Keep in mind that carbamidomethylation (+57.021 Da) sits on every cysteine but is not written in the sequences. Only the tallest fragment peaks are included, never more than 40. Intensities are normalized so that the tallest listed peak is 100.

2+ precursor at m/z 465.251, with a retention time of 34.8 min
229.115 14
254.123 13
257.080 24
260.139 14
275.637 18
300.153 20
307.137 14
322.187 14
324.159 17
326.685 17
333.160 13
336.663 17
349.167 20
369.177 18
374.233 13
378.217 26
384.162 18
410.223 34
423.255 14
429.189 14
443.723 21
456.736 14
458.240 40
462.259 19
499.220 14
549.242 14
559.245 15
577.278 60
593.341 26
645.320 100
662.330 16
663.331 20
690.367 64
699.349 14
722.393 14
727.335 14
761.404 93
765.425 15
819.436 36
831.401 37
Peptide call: PAALDLSDK, near certain, 98%
Formula: C40H68N10O15; Theoretical neutral mass: 928.4866 Da; Intensity explained: 29%; Bonds covered: 5 of 8; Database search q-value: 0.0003; Taxon: Caulobacter vibrioides; Measured neutral mass: 928.487 Da; Specificity: one end was not made by the enzyme
Annotated peaks:
m/z 761.404: y7
m/z 690.367: y6
m/z 577.278: y5
m/z 300.153: internal ALD
m/z 349.167: y3
m/z 462.259: y4
m/z 456.736: precursor-NH3^2

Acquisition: Source organism: Caulobacter vibrioides NA1000. Sample details: strain: NA1000; material: whole cells. For digestion, trypsin was used. Acquisition was done on timsTOF Pro.